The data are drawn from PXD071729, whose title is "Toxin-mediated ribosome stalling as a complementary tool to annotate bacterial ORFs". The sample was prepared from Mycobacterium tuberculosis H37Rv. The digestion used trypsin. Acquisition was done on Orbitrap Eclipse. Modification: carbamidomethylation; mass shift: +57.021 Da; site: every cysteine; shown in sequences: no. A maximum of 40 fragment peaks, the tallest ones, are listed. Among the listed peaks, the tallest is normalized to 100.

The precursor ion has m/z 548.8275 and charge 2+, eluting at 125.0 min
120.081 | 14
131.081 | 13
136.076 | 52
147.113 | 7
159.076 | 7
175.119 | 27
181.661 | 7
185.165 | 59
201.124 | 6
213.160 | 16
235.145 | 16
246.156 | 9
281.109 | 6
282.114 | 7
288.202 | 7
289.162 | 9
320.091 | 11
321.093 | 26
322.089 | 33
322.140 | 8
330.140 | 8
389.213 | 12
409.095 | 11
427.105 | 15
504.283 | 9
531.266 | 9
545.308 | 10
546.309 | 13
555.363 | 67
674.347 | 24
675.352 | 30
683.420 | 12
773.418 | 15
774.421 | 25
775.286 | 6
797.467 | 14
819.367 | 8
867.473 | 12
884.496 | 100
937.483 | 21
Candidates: {"LVSNQPIVAR": "99%"}
Share of listed intensity explained: 43%; Bonds covered: 6 of 9; Organism: Mycobacterium tuberculosis; Residues the ladder does not order: L1-V2, P6-V8
Labelled peaks: 175.119: y1, 246.156: y2, 555.363: y5, 683.420: y6, 797.467: y7, 884.496: y8, 213.160: b2, 867.473: y8-NH3, 185.165: a2, 330.140: internal-SNQ